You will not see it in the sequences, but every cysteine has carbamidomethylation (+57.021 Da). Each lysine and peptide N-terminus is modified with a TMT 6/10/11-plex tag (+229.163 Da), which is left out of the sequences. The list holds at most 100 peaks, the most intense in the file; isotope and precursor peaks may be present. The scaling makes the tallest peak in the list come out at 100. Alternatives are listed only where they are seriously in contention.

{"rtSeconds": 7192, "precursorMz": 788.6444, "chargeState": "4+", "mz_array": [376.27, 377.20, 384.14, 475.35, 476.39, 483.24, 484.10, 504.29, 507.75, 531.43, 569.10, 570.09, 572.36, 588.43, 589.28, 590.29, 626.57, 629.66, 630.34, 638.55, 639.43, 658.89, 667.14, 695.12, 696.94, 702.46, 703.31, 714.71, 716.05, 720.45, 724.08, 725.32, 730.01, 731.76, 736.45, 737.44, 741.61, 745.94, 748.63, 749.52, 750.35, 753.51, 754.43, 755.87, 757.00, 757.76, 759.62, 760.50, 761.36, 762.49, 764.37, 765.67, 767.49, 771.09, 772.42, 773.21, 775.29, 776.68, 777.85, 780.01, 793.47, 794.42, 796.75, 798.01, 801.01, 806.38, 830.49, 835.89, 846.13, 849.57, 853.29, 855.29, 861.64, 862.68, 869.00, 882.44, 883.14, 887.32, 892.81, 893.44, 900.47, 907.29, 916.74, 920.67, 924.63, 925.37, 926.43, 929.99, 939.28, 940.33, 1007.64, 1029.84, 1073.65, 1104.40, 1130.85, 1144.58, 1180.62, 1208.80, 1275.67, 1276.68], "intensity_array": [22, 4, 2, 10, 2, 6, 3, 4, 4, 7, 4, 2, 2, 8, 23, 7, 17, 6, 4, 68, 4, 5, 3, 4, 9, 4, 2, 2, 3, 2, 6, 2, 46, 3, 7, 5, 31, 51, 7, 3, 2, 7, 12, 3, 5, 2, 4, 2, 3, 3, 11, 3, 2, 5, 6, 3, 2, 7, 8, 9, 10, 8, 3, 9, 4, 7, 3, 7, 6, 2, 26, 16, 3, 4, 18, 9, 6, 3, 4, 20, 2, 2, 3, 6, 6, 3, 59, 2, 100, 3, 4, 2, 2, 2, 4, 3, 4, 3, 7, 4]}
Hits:
* LMYEHNLQRTACNM(ox)TYGSFGGVK | tentative
* LM(ox)YEHNLQRTACNMTYGSFGGVK | tentative
These differ only in where the modification sits.
Source protein: Protein PTHB1 (BBS9, Q3SYG4)
Residues: 125-147
What each peak is under the best match:
* 376.27 = y1
* 377.20 = y1 isotope
* 475.35 = y2
* 476.39 = y2 isotope
* 589.28 = y4
* 590.29 = y4 isotope
* 736.45 = y5
* 855.29 = b19^3+
* 893.44 = b21^3+ or y21^3+
* 926.43 = b22^3+
* 1144.58 = y9

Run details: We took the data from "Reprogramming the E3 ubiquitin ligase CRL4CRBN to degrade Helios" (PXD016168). The sample derives from Homo sapiens. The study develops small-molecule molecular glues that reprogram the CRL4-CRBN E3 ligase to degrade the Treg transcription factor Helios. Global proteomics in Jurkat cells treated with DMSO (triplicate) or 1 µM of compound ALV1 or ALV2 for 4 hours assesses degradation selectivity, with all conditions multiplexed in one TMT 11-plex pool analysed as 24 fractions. Recorded for this sample: run type: fraction series; strain: Jurkat; material: cells; health: T-cell acute lymphoblastic leukemia cell line; time: 4 hours; tmt channels: vehicle (DMSO) x3, ALV1 1 µM, ALV2 1 µM; fraction: 1. The proteins were cleaved with trypsin. Acquisition: CID on Orbitrap Fusion Lumos. Fragment tolerance: 0.5 m/z.